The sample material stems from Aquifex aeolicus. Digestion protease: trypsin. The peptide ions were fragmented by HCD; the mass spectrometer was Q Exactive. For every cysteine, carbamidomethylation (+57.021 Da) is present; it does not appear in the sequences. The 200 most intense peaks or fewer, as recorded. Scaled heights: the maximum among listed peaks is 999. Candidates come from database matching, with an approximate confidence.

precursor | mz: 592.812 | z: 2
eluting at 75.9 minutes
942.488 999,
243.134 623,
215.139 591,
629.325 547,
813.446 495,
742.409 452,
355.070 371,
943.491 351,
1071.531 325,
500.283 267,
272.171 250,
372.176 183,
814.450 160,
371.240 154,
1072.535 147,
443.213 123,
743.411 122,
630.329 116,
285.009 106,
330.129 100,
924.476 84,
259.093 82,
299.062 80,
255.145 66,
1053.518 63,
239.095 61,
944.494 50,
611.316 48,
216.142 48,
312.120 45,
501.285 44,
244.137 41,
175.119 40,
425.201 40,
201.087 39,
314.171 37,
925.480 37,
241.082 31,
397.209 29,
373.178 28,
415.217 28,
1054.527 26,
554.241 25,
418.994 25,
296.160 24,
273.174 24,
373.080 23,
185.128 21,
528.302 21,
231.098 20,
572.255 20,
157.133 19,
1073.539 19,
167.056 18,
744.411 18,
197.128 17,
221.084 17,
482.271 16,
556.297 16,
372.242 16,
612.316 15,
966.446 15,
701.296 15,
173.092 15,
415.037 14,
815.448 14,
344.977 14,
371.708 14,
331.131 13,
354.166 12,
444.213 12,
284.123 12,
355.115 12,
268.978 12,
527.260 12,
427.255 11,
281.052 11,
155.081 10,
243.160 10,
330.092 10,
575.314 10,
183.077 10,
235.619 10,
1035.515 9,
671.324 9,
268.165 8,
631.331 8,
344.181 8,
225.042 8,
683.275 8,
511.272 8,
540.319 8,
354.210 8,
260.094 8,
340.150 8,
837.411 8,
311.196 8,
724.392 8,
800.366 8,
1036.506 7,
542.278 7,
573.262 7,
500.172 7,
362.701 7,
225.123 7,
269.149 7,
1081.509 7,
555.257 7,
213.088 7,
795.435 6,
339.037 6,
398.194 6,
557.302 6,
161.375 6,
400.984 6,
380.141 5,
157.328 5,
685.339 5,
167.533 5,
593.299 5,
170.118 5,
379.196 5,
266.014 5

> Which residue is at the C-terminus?
Arginine [R].

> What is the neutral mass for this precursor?
Take the m/z, subtract 1.00728, multiply what remains by 2, and you get 1183.609 Da.

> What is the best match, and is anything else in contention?
* IEEALEEVPR: 99%

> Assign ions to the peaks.
| m/z | ion |
|---|---|
| 157.133 | internal-AL-CO |
| 173.092 | internal-EA-CO |
| 175.119 | y1 |
| 183.077 | internal-EA-H2O |
| 185.128 | internal-AL |
| 197.128 | internal-VP |
| 201.087 | internal-EA |
| 215.139 | a2 |
| 216.142 | a2 13C |
| 225.123 | b2-H2O |
| 231.098 | internal-EE-CO |
| 241.082 | internal-EE-H2O |
| 243.134 | b2 |
| 244.137 | b2 13C |
| 255.145 | y2-NH3 |
| 259.093 | internal-EE |
| 260.094 | internal-EE 13C |
| 272.171 | y2 |
| 273.174 | y2 13C |
| 296.160 | internal-EAL-H2O |
| 312.120 | internal-EEA-H2O |
| 314.171 | internal-EAL |
| 330.129 | internal-EEA |
| 331.131 | internal-EEA 13C |
| 344.181 | a3 |
| 354.166 | b3-H2O |
| 354.210 | y3-NH3 |
| 362.701 | y6-H2O 2+ |
| 371.240 | y3 |
| 371.708 | y6 2+ |
| 372.176 | b3 |
| 372.242 | y3 13C |
| 373.178 | b3 13C |
| 415.217 | a4 |
| 425.201 | b4-H2O |
| 443.213 | b4 |
| 444.213 | b4 13C |
| 482.271 | y4-H2O |
| 500.283 | y4 |
| 501.285 | y4 13C |
| 527.260 | y9-H2O 2+ |
| 528.302 | a5 |
| 556.297 | b5 |
| 557.302 | b5 13C |
| 611.316 | y5-H2O |
| 612.316 | y5-H2O 13C |
| 629.325 | y5 |
| 630.329 | y5 13C |
| 631.331 | y5 13C2 |
| 685.339 | b6 |
| 724.392 | y6-H2O |
| 742.409 | y6 |
| 743.411 | y6 13C |
| 744.411 | y6 13C2 |
| 795.435 | y7-H2O |
| 813.446 | y7 |
| 814.450 | y7 13C |
| 815.448 | y7 13C2 |
| 924.476 | y8-H2O |
| 925.480 | y8-H2O 13C |
| 942.488 | y8 |
| 943.491 | y8 13C |
| 944.494 | y8 13C2 |
| 1053.518 | y9-H2O |
| 1054.527 | y9-H2O 13C |
| 1071.531 | y9 |
| 1072.535 | y9 13C |
| 1073.539 | y9 13C2 |